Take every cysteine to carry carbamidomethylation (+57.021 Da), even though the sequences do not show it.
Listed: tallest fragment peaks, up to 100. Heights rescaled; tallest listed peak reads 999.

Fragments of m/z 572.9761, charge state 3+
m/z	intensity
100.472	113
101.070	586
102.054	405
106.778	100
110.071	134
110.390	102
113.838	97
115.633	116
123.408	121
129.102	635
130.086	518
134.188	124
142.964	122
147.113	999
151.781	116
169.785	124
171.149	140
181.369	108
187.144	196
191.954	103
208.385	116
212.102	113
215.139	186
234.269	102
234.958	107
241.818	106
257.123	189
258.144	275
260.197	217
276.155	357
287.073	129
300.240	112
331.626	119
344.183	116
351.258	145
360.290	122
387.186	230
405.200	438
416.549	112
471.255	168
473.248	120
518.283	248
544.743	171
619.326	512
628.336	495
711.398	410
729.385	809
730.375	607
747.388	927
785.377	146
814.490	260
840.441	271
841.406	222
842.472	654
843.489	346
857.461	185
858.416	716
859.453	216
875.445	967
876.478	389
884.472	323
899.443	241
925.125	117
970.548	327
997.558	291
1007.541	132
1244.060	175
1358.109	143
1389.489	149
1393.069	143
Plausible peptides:
#1 KRDVETLQQTIEEK, probability 0.99
Formula: C72H125N21O27
Mass error: +0.6 ppm
Explained intensity: 56%
Organism: Homo sapiens
Neutral mass: 1715.906 Da
Order not fixed by the main ion series: K1-E5
Marked peaks: 101.070 is Q immonium, 102.054 is E immonium, 129.102 is y1-H2O, 130.086 is y1-NH3, 147.113 is y1, 187.144 is int(TL-CO), 215.139 is int(TL), 257.123 is int(QQ), 258.144 is y2-H2O, 276.155 is y2, 344.183 is int(ETL), 387.186 is y3-H2O, 405.200 is y3, 471.255 is int(TLQQ), 518.283 is y4, 619.326 is y5, 628.336 is b5, 729.385 is b6, 747.388 is y6, 842.472 is b7, 858.416 is y7-NH3, 875.445 is y7

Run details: The origin of the sample is Homo sapiens. The protease here was trypsin. Fragmentation method: HCD.